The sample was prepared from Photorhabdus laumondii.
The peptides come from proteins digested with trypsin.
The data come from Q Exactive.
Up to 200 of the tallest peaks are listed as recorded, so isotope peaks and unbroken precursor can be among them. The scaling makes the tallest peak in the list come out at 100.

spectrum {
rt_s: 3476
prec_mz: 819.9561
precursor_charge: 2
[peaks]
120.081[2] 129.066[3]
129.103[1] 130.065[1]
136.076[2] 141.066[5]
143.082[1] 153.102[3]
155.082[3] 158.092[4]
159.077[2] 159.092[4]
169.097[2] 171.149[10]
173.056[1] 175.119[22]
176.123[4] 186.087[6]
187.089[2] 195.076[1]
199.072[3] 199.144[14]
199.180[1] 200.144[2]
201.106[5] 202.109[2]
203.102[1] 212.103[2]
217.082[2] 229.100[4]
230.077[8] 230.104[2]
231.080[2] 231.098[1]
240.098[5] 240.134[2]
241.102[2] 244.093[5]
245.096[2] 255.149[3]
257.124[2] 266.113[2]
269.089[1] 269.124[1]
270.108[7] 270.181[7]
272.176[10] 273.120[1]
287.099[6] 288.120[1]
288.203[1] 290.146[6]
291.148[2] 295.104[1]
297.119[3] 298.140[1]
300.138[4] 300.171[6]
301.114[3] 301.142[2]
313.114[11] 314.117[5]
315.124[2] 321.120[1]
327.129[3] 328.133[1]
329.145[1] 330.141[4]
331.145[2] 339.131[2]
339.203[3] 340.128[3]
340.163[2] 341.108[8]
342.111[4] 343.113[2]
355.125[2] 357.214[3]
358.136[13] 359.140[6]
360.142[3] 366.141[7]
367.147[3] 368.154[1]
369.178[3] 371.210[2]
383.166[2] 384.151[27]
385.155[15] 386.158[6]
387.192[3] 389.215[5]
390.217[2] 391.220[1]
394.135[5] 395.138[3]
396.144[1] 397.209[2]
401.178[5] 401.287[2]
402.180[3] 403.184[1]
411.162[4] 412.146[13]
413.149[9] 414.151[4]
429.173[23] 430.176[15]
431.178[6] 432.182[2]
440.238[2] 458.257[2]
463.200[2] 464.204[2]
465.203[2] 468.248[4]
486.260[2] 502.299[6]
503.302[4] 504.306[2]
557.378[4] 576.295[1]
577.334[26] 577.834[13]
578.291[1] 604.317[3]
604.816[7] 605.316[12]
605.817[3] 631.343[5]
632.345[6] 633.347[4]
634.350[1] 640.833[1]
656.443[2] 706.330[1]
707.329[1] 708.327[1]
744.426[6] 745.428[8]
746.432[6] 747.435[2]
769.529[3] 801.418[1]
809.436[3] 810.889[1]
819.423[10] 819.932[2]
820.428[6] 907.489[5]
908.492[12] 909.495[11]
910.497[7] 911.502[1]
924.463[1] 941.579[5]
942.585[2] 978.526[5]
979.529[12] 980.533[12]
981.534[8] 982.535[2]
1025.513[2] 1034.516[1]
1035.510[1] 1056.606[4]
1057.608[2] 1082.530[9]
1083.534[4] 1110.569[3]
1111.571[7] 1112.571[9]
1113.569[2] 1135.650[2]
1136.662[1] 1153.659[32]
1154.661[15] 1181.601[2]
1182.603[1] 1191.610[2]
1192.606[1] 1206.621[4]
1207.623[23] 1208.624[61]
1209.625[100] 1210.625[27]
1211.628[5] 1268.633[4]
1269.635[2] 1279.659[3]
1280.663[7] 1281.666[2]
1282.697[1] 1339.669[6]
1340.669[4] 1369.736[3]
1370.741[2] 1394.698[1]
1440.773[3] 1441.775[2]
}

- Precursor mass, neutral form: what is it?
  Subtract 1.00728 from the m/z and multiply the result by 2: 1637.898 Da.

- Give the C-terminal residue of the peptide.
  Residue: arginine (R).

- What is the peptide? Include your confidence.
  VVASEPN(+0.98)GDLVGVLIR (prob. 99%)

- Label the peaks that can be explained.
  y1 (175.119) | y2 (288.203) | y3 (401.287) | y5 (557.378) | y6 (656.443) | y7 (769.529) | y9 (941.579) | y10 (1056.606) | y11 (1153.659) | y11++ (577.334) | y12 (1282.697) | y13 (1369.736) | y14 (1440.773) | b2 (199.144) | b3 (270.181) | b4 (357.214) | b5 (486.260) | b11 (1082.530) | y1-NH3 (158.092) | y11-H2O (1135.650) | b4-H2O (339.203) | b5-H2O (468.248) | a2 (171.149) | a5 (458.257) | PN(+0.98)G internal (270.108) | ASE internal (288.120) | VASE internal (387.192) | y1 isotope (176.123) | b2 isotope (200.144) | y11++ isotope (577.834) | y9 isotope (942.585) | y10 isotope (1057.608) | b11 isotope (1083.534) | y11-H2O isotope (1136.662) | y11 isotope (1154.661) | y13 isotope (1370.741) | y14 isotope (1441.775)

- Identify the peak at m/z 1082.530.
  The signal at m/z 1082.530 corresponds to b11, namely the first 11 residues (VVASEPNGDLV), charge 1+.